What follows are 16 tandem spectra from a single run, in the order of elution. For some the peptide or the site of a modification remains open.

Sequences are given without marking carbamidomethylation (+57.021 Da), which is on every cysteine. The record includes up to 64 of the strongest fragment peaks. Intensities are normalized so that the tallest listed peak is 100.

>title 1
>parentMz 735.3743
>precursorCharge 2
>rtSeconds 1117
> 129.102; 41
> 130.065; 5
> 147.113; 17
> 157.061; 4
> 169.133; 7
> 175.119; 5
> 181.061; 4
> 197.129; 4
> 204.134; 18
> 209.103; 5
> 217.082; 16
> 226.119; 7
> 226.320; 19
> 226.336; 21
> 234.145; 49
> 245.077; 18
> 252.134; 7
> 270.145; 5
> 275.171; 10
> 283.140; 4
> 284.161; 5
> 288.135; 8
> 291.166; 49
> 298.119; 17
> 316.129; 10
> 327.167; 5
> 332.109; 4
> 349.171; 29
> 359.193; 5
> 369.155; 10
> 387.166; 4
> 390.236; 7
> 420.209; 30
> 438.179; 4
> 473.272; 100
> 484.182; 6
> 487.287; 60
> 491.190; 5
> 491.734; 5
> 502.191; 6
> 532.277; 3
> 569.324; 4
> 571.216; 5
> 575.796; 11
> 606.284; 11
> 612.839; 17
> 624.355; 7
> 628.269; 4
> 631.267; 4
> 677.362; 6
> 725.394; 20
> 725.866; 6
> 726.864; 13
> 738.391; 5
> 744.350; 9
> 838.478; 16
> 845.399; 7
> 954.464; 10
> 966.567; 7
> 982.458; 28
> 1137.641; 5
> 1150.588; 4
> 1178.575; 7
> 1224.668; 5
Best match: DESGNKITHPVSGK as its M+1 isotope
Estimated confidence: secure
Modified residues: none
Chemical formula: C61H101N19O23
Ions assigned:
129.10,y1-H2O
147.11,y1
169.13,int PV-CO
197.13,int PV
204.13,y2
217.08,a2
245.08,b2
284.16,int PVS
291.17,y3
332.11,b3
390.24,y4
487.29,y5
491.73,b9²⁺
569.32,y11²⁺
612.84,y12²⁺
631.27,b6
677.36,y13²⁺
725.39,y7
725.87,prec-H2O²⁺
744.35,b7
838.48,y8
845.40,b8
954.46,a9
966.57,y9
982.46,b9
1137.64,y11
1150.59,a11
1178.58,b11
1224.67,y12

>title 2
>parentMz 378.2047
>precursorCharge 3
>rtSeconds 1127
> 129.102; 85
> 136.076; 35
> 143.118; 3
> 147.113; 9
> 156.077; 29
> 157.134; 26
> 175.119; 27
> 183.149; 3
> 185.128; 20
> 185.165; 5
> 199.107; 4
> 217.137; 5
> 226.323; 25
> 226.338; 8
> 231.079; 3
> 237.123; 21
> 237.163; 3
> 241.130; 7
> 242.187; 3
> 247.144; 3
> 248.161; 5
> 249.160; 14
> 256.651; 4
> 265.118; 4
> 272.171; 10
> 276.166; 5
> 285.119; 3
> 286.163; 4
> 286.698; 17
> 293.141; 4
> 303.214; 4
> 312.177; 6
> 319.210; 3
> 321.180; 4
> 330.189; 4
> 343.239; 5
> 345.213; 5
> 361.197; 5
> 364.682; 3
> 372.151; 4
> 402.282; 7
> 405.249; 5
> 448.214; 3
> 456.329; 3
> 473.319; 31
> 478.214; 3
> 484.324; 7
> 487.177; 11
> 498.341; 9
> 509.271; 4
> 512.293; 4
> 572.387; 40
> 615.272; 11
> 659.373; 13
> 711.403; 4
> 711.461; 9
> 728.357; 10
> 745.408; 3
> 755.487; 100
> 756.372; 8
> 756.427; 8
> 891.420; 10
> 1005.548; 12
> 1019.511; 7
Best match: IKYLKN[+0.9840]SEH
Estimated confidence: secure
Modified residues: deamidation on N6
Chemical formula: C51H81N13O16
Mass error: -0.1 ppm
Ions assigned:
136.08,Imm-Y
156.08,y1
242.19,b2
285.12,y2
364.68,y6²⁺
372.15,y3
405.25,b3
487.18,y4
615.27,y5
728.36,y6
891.42,y7
1019.51,y8

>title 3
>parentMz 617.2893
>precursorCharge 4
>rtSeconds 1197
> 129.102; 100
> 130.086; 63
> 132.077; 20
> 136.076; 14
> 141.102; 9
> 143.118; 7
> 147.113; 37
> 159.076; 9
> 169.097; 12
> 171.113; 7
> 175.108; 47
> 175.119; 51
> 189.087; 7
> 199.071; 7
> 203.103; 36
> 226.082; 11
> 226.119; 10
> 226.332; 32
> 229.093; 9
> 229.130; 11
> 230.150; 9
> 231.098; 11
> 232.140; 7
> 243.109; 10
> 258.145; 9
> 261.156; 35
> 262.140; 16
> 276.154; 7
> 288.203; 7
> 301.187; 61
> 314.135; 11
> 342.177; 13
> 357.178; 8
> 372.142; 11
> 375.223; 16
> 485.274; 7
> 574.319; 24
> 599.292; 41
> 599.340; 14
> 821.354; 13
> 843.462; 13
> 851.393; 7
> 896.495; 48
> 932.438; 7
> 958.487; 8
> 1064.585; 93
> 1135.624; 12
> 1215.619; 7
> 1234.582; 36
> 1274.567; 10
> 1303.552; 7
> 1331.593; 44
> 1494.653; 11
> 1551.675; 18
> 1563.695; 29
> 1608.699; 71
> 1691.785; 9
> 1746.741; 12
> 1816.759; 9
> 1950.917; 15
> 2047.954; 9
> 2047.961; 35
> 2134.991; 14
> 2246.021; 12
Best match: TTESPSATKPDDKEQSKEMNN[+0.9840]K
Estimated confidence: uncertain
Alternatives: TTESPSATKPDDKEQSKEMN[+0.9840]NK (outside chance)
Positional isomers that this scan does not fully resolve.
Ions assigned (best match):
129.10,y1-H2O
130.09,y1-NH3
147.11,y1
175.11,a2
203.10,b2
262.14,y2
301.19,int ATK
314.14,b3-H2O
357.18,int PSAT
485.27,int PSATK
851.39,y7
932.44,y16²⁺
1563.70,y13
1691.79,y14
1950.92,y17
2047.96,y18
2134.99,y19
2246.02,y20-H2O

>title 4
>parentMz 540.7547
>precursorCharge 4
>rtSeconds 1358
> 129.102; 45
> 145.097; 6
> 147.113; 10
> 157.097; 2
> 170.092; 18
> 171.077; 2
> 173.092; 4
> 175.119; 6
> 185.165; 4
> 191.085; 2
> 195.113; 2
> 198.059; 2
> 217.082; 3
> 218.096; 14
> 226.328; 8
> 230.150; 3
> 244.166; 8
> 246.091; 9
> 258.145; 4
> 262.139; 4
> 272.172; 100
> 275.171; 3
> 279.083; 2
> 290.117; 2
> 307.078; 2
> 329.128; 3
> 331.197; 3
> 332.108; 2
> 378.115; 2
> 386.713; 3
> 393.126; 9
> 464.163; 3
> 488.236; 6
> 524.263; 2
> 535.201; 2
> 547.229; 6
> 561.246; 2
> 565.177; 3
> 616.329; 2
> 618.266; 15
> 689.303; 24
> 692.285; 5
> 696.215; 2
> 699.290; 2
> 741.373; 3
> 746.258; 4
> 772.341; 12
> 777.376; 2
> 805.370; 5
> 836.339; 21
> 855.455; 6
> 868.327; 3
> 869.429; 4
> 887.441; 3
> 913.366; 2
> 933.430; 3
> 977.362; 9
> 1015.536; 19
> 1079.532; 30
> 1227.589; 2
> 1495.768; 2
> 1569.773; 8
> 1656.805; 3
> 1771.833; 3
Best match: ATTDN[+0.9840]SPSSKAEDGPAKEEPK
Estimated confidence: favoured
Ions assigned:
129.10,y1-H2O
145.10,a2
147.11,y1
173.09,b2
244.17,y2
855.46,y8
1569.77,y15
1656.81,y16
1771.83,y17

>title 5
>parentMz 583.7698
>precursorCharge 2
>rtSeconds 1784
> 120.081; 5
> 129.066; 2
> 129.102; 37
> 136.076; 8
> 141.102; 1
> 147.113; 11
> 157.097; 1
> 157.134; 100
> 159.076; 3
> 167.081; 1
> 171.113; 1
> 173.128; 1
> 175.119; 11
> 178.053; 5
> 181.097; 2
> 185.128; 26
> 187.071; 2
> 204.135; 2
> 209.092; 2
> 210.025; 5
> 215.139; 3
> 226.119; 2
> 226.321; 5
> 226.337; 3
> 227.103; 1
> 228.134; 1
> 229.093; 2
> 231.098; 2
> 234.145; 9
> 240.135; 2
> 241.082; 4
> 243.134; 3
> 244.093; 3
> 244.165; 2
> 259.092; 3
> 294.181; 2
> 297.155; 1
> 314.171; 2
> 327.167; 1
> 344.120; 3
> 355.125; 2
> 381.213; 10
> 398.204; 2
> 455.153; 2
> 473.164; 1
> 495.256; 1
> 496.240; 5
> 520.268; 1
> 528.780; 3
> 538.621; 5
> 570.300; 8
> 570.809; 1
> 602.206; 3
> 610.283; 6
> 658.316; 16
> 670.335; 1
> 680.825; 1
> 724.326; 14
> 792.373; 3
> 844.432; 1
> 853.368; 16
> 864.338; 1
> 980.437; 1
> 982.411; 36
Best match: AIEENNN[+0.9840]FSK
Estimated confidence: uncertain
Alternatives: AIEENN[+0.9840]NFSK (outside chance); ALEENNN[+0.9840]FSK (outside chance)
Ions assigned (best match):
120.08,Imm-F
129.10,y1-H2O
147.11,y1
157.13,a2
185.13,b2
215.14,int IE-CO
229.09,int NN
231.10,int EE-CO
234.15,y2
241.08,int EE-H2O
243.13,int IE
244.09,int EN
259.09,int EE
314.17,b3
344.12,int NNN[+0.9840]
381.21,y3
473.16,int ENNN[+0.9840]
496.24,y4
610.28,y5
724.33,y6
853.37,y7
982.41,y8

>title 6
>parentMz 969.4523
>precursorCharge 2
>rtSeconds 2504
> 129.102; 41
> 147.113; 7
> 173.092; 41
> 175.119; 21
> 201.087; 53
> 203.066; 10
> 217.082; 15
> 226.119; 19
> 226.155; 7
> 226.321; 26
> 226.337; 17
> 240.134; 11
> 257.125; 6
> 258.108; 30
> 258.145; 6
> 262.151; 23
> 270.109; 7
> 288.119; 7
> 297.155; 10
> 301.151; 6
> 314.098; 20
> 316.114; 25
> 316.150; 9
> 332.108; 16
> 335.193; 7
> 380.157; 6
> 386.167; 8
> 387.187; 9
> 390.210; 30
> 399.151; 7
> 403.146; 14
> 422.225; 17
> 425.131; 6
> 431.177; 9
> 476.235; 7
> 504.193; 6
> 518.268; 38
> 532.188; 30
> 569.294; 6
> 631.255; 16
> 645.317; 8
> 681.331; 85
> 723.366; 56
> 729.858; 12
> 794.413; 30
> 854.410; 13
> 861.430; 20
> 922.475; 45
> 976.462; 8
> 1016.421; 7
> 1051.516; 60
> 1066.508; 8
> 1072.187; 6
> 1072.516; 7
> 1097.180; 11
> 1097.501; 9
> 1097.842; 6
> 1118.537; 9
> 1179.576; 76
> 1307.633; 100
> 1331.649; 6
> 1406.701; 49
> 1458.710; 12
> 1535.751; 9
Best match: AEDSEVQQEQIYQQSR
Estimated confidence: probable
Modified residues: none
Chemical formula: C79H124N24O33
Mass error: +7.1 ppm
Ions assigned:
173.09,a2
175.12,y1
201.09,b2
203.07,int DS
217.08,int SE
257.13,int QQ
258.11,int QE
262.15,y2
288.12,a3
314.10,int EDS-H2O
316.11,b3
316.15,int SEV
332.11,int EDS
386.17,int QQE
390.21,y3
403.15,b4
431.18,int DSEV
504.19,a5
518.27,y4
532.19,b5
631.26,b6
645.32,y10-H2O²⁺
681.33,y5
794.41,y6
922.48,y7
1016.42,b9
1051.52,y8
1179.58,y9
1307.63,y10
1406.70,y11
1535.75,y12

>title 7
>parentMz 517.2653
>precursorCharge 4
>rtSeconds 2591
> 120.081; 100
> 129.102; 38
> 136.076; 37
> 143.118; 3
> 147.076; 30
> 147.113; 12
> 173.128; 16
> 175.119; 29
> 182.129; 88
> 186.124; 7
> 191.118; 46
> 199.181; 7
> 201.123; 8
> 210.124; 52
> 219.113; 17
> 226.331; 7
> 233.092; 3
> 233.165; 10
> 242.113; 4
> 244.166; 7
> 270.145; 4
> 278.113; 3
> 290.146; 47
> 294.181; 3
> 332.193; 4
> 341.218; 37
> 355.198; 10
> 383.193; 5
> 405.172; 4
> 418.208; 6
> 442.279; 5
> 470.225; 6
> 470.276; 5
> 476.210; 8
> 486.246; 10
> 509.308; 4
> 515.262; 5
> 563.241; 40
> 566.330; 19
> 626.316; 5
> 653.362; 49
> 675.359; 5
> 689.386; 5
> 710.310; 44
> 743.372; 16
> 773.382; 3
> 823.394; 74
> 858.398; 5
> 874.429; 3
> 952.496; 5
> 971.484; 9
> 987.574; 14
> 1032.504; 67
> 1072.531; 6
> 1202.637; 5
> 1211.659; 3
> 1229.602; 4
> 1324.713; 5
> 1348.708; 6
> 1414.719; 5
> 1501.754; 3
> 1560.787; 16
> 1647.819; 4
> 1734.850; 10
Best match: AFLSSPDHLNRPIN[+0.9840]GNGKQ
Estimated confidence: outside chance
Alternatives: AFLSSPDHLNRPINGN[+0.9840]GKQ (outside chance)
Positional isomers that this scan does not fully resolve.
Ions assigned (best match):
120.08,Imm-F
147.08,y1
191.12,a2
219.11,b2
332.19,b3
383.19,int PIN[+0.9840]G
1211.66,y11
1348.71,y12
1560.79,y14
1647.82,y15
1734.85,b16

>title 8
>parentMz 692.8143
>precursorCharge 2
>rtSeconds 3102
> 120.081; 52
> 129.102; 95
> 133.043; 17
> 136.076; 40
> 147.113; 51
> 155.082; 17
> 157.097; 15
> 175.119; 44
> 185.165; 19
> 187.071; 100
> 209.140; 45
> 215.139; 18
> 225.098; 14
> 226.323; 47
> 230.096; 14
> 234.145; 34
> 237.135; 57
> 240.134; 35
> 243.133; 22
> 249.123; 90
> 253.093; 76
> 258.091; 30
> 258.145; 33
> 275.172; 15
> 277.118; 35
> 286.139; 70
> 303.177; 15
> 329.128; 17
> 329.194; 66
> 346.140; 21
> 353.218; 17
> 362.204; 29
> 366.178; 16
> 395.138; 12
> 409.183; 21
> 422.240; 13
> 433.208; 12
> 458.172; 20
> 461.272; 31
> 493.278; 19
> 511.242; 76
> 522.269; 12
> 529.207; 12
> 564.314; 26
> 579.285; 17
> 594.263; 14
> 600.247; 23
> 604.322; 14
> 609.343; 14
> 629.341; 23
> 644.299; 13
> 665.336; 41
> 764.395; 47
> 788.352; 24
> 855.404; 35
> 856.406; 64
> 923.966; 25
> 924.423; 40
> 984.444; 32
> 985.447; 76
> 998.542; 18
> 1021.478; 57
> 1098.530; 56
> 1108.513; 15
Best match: EFSPCAQ[+0.9840]AAFQK
Estimated confidence: secure
Modified residues: deamidation on Q7
Chemical formula: C61H89N15O20S
Mass error: +0.8 ppm
Ions assigned:
120.08,Imm-F
129.10,y1-H2O
133.04,Imm-C(cam)
147.11,y1
249.12,a2
258.15,y2-NH3
275.17,y2
277.12,b2
329.13,int PCA
346.14,b3-H2O
422.24,y3
458.17,int PCAQ[+0.9840]
493.28,y4
511.24,y9²⁺
529.21,int PCAQ[+0.9840]A
564.31,y5
600.25,int PCAQ[+0.9840]AA
764.40,y7
924.42,y8
1021.48,y9
1108.51,y10

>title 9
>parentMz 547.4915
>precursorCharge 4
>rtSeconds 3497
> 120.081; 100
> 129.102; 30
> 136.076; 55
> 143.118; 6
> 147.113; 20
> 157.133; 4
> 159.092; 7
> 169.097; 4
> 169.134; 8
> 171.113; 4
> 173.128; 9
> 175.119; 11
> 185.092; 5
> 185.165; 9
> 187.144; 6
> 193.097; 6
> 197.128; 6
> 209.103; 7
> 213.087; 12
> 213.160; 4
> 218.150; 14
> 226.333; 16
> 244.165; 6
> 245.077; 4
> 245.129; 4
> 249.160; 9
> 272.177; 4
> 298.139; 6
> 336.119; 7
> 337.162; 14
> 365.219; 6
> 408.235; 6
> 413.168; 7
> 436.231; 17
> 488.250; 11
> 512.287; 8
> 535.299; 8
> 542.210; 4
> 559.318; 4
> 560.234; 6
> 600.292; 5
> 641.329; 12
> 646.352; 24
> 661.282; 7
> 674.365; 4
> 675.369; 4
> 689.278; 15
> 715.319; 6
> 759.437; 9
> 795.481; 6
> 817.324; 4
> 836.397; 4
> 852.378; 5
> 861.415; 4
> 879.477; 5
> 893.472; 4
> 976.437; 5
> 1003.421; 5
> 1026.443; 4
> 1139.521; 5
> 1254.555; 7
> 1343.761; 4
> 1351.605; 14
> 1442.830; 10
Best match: FPAEDEFPDLSSHN[+0.9840]NHMAK
Estimated confidence: probable
Modified residues: deamidation on N14
Chemical formula: C95H135N25O33S
Mass error: -0.3 ppm
Ions assigned:
120.08,Imm-F
129.10,y1-H2O
147.11,y1
218.15,y2
245.13,b2
298.14,int PAE
413.17,int PAED
542.21,int PAEDE
560.23,b5
600.29,y5
661.28,a6
689.28,b6
715.32,y6
852.38,y7
1026.44,y9
1139.52,y10
1254.56,y11
1351.61,y12

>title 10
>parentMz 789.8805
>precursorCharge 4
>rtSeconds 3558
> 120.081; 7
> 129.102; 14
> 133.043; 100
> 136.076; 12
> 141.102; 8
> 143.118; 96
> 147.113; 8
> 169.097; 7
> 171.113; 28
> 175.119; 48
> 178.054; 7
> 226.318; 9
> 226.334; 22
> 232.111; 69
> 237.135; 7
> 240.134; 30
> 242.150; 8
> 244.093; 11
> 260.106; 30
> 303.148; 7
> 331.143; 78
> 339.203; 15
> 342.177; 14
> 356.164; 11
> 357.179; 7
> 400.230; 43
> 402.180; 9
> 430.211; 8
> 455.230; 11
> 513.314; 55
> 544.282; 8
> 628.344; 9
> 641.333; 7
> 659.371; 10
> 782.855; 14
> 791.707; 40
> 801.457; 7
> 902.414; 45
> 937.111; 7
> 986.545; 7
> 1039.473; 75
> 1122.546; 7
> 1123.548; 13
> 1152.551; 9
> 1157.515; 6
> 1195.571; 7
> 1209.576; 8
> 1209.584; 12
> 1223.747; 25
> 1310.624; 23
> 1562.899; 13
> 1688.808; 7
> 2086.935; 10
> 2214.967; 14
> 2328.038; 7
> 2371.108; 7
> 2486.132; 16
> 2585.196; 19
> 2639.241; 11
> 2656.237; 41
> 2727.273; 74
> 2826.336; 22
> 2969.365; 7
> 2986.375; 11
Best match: GICVAAVDQRPINYCETGLHNCDIPQR
Estimated confidence: probable
Modified residues: only the fixed ones
Chemical formula: C131H210N42O43S3
Mass error: +7.3 ppm
Ions assigned:
133.04,Imm-C(cam)
136.08,Imm-Y
143.12,a2
171.11,b2
175.12,y1
232.11,int CV-CO
242.15,int VAA
244.09,int DQ
260.11,int CV
303.15,a3
331.14,b3
339.20,int IPQ
357.18,int AAVD
400.23,y3
402.18,int CVAA
430.21,b4
513.31,y4
628.34,y5
902.41,y7
1039.47,y8
1152.55,y9
1209.58,y10
1310.62,y11
2086.94,y17
2371.11,y19
2486.13,y20
2585.20,y21
2656.24,y22
2727.27,y23
2826.34,y24
2969.37,y25-NH3
2986.38,y25

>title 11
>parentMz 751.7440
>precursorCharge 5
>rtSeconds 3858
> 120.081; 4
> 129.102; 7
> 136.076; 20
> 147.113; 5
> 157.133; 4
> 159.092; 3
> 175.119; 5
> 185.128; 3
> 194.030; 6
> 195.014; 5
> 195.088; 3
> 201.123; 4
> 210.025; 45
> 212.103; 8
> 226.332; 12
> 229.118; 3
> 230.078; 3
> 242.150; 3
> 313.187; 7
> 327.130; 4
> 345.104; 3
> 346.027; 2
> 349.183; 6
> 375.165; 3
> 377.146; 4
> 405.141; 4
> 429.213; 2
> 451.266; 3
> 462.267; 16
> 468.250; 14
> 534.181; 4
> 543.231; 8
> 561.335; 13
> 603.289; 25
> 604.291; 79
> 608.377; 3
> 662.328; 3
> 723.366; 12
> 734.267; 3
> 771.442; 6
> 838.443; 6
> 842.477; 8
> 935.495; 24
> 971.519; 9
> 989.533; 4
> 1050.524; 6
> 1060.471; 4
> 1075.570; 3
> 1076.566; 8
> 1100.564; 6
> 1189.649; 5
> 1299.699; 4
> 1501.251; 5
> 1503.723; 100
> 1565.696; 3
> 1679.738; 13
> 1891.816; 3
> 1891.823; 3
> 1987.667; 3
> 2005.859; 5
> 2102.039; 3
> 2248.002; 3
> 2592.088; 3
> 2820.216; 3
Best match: HGGYQPSDEHKTDLNPDN[+0.9840]LQGGDDLDPNYVLSSR
Estimated confidence: favoured
Alternatives: HGGYQPSDEHKTDLNPDNLQ[+0.9840]GGDDLDPNYVLSSR (outside chance)
Positional isomers that this scan does not fully resolve.
Ions assigned (best match):
136.08,Imm-Y
175.12,y1
195.09,b2
230.08,int GGD
327.13,int NPD
345.10,int GGDD
349.18,y3
375.17,int PNY
462.27,y4
468.25,y8²⁺
543.23,b5
561.34,y5
838.44,y7
935.50,y8
1050.52,y9
1060.47,b19²⁺
1565.70,b14
1679.74,b15
1891.82,b17
2248.00,b20
2592.09,b24
2820.22,b26

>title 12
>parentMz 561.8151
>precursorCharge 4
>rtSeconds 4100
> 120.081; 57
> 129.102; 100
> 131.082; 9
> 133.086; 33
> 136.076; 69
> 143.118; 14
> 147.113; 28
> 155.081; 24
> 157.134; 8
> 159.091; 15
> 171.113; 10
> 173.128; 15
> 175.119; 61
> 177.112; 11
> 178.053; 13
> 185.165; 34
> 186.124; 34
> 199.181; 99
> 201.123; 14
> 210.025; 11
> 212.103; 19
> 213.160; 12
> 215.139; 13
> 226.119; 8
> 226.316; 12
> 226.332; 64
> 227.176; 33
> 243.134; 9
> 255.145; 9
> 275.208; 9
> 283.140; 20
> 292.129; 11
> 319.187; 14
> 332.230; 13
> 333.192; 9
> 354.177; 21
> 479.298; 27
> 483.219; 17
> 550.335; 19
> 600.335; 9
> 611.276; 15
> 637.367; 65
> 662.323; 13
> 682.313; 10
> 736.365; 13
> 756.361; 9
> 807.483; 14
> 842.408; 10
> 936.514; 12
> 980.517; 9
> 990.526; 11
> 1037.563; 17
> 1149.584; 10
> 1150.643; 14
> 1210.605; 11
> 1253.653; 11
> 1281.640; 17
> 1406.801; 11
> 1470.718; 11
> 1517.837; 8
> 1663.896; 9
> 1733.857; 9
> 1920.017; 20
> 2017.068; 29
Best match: ILPGGAAEQAGKLTEAVSAFGKK as its M+1 isotope
Estimated confidence: secure
Modified residues: none
Chemical formula: C100H167N27O31
Ions assigned:
120.08,Imm-F
129.10,y1-H2O
147.11,y1
199.18,a2
212.10,int PGG
227.18,b2
275.21,y2
283.14,int PGGA
319.19,y6²⁺
332.23,y3
333.19,int FGK
354.18,int PGGAA
479.30,y4
483.22,int PGGAAE
550.34,y5
637.37,y6
936.51,y9
1037.56,y10
1150.64,y11
1406.80,y14
1517.84,y15-NH3
1663.90,y16
1920.02,y20
2017.07,y21

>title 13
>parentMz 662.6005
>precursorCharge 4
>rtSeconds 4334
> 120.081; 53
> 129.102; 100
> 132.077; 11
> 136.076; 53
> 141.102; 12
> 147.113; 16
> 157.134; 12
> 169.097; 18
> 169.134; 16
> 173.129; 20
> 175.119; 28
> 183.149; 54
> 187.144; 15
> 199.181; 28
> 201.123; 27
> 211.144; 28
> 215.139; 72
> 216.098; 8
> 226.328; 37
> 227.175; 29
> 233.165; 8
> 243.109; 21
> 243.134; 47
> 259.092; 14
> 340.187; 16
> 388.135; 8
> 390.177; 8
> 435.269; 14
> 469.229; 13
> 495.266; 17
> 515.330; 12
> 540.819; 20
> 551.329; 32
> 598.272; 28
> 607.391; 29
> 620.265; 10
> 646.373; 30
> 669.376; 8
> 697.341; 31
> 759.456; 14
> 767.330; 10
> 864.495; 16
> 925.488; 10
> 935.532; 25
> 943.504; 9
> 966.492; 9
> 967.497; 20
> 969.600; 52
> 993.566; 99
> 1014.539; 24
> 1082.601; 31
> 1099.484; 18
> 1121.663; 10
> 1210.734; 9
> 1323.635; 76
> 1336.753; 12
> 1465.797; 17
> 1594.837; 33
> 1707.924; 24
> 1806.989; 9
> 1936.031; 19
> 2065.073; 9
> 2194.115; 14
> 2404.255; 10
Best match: LEPLEEEVIEENTKPHIMLVQR as its M+1 isotope
Estimated confidence: secure
Modified residues: none
Chemical formula: C116H192N30O38S
Ions assigned:
175.12,y1
215.14,a2
243.13,b2
340.19,b3
388.14,int EEE
469.23,int EPLE
515.33,y4
598.27,int PLEEE
646.37,y5
697.34,int PLEEEV
759.46,y6
993.57,y8
1121.66,y9
1336.75,y11
1465.80,y12
1594.84,y13
1707.92,y14
1806.99,y15
1936.03,y16
2065.07,y17
2194.12,y18
2404.26,y20

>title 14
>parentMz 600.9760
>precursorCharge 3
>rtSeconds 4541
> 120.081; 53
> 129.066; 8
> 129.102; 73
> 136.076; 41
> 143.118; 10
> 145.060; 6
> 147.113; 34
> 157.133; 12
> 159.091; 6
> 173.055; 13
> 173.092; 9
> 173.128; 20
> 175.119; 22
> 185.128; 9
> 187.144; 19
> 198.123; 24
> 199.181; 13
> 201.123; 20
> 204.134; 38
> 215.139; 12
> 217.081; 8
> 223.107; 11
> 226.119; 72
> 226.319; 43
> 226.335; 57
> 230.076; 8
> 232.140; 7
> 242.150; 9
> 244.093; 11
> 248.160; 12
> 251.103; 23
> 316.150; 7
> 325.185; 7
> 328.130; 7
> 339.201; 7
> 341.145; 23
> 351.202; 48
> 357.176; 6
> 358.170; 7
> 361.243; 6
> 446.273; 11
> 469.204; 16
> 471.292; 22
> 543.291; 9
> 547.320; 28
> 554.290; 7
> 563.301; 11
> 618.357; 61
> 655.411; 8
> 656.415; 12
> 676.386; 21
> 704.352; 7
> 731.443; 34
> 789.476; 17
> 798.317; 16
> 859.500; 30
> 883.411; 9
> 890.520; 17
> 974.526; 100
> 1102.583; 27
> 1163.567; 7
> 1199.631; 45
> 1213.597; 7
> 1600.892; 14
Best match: N[+0.9840]GGLGHM[+15.9949]NITLLSDLTK
Estimated confidence: probable
Modified residues: deamidation on N1 and oxidation on M7
Chemical formula: C76H129N21O27S
Mass error: -1.4 ppm
Ions assigned:
129.10,y1-H2O
145.06,a2
147.11,y1
173.06,b2
230.08,b3
248.16,y2
361.24,y3
563.30,y5
676.39,y6
789.48,y7
798.32,b8
890.52,y8

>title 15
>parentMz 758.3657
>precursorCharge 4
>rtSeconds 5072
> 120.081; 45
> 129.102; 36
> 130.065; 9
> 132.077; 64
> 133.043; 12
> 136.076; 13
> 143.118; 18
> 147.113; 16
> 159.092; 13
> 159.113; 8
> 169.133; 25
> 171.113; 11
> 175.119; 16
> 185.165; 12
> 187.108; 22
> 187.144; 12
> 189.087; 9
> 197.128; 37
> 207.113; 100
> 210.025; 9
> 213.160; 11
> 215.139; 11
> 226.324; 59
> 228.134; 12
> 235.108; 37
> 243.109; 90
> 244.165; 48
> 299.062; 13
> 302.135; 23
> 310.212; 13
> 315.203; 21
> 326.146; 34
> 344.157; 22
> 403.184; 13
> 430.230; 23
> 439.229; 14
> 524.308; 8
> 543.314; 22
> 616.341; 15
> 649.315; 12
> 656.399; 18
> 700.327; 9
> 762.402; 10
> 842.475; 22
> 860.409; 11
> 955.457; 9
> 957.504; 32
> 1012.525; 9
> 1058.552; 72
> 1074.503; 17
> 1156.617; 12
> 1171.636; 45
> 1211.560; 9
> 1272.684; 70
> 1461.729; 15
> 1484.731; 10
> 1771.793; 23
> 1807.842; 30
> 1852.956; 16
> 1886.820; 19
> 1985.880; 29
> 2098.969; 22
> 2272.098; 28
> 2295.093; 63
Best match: SFTSVDVPVIVN[+0.9840]GKDEMHDVEDELAQR
Estimated confidence: probable
Modified residues: deamidation on N12
Chemical formula: C129H204N34O48S
Mass error: +1.6 ppm
Ions assigned:
120.08,Imm-F
175.12,y1
207.11,a2
235.11,b2
302.14,int SVD
310.21,int PVI
403.18,int TSVD
524.31,int PVIVN[+0.9840]
616.34,y5
700.33,y18³⁺
860.41,y7
1074.50,y9
1211.56,y10
1771.79,y15
1886.82,y16
1985.88,y17
2098.97,y18
2295.09,y20

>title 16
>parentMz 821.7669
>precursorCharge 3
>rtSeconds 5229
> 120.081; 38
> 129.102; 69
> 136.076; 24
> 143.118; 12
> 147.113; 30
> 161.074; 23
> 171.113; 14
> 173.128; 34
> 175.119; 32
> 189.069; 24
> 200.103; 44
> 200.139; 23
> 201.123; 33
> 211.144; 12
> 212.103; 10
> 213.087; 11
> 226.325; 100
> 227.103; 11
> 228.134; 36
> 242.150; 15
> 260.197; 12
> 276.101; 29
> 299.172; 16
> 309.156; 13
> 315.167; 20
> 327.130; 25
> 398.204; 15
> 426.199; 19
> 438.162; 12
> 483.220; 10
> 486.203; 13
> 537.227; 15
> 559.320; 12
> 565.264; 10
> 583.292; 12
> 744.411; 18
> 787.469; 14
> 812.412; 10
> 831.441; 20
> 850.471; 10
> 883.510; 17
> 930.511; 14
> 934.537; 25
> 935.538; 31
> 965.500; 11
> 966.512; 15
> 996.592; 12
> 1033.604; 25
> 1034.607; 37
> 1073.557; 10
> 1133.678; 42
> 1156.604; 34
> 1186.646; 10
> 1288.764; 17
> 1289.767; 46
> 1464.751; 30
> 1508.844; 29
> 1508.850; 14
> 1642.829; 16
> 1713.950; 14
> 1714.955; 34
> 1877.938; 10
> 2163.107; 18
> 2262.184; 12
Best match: AVASLNTPLMPPNPEVSPMEVIR as its M+1 isotope
Estimated confidence: probable
Modified residues: none
Chemical formula: C108H180N28O33S2
Ions assigned:
143.12,a2
171.11,b2
175.12,y1
242.15,b3
744.41,y6
831.44,y7
850.47,b9-NH3
930.51,y8
1156.60,y10
1464.75,y13

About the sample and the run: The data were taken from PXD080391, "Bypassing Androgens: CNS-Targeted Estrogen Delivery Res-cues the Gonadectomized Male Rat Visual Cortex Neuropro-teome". Sample species: Rattus norvegicus. Protease: trypsin. Run on Orbitrap Exploris 480.